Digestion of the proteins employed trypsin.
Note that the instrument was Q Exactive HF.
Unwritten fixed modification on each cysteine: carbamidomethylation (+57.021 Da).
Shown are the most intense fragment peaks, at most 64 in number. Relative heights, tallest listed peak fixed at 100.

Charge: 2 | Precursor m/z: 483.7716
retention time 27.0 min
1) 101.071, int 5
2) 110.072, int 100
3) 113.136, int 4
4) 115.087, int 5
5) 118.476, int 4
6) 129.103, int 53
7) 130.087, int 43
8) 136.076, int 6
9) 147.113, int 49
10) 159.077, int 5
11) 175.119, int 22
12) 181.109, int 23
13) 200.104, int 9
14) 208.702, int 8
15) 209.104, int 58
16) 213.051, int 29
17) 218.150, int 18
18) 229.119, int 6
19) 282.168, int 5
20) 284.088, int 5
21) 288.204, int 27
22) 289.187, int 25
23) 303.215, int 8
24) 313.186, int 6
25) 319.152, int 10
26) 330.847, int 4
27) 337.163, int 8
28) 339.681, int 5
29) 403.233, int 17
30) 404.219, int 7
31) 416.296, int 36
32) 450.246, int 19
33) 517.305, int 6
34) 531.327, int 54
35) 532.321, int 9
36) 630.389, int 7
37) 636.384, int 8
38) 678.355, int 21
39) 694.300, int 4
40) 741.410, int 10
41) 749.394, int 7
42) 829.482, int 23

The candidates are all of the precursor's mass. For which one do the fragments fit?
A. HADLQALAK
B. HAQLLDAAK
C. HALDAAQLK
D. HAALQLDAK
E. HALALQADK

B (HAQLLDAAK). Compare the matched b and y ions: 5 for A, 14 for B, 3 for C, 5 for D and 3 for E.

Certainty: very high
Matched peaks: 147.113 [y1+]; 218.150 [y2+]; 289.187 [y3+]; 404.219 [y4+]; 517.305 [y5+]; 630.389 [y6+]; 829.482 [y8+]; 209.104 [b2+]; 337.163 [b3+]; 450.246 [b4+]; 282.168 [b5++]; 678.355 [b6+]; 339.681 [b6++]; 749.394 [b7+]; 129.103 [y1-H2O+]; 130.087 [y1-NH3+]; 741.410 [y7-NH3+]; 319.152 [b3-H2O+]; 181.109 [a2+]; 200.104 [internal AQ]; 229.119 [internal LD]; 313.186 [internal AQL]; 101.071 [Imm-Q]; 110.072 [Imm-H]